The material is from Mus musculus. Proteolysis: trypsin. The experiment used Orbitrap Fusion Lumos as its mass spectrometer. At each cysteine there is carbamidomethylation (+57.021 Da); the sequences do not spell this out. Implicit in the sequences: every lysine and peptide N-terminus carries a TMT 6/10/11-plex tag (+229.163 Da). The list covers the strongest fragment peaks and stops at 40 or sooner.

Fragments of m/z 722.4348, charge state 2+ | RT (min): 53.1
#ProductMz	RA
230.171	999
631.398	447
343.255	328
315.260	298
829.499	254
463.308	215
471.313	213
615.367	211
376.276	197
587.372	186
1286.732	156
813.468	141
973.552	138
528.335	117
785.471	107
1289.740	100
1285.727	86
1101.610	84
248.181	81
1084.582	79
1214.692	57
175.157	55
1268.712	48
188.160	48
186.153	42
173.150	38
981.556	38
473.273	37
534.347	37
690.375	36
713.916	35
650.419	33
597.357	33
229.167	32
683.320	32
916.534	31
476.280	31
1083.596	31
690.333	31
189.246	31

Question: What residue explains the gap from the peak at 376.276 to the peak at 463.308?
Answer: That is a gap of 87.032, so it matches serine (S) (residue mass 87.032).

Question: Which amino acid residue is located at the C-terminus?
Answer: Lysine (K)

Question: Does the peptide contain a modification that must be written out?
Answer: No, none.

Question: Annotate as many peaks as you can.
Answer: 376.276 [y1]; 463.308 [y2]; 534.347 [y3]; 631.398 [y4]; 829.499 [y6]; 916.534 [y7]; 973.552 [y8]; 1101.610 [y9]; 343.255 [b1]; 471.313 [b2]; 528.335 [b3]; 615.367 [b4]; 813.468 [b6]; 981.556 [b8]; 1083.596 [y9-H2O]; 1084.582 [y9-NH3]; 597.357 [b4-H2O]; 315.260 [a1]; 587.372 [a4]; 785.471 [a6]; 713.916 [p-NH3(2+)]; 230.171 [whole tag]

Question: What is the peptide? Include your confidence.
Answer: IQGSPTPASK [99%]

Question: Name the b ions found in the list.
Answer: b1, b2, b3, b4, b6 and b8.

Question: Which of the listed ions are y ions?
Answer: y1, y2, y3, y4, y6, y7, y8 and y9.

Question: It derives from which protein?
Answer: Caskin-1 (Caskin1, Q6P9K8), residues 1241 to 1250.

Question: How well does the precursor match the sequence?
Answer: The calculated m/z is 722.4322, so the error is +3.6 ppm.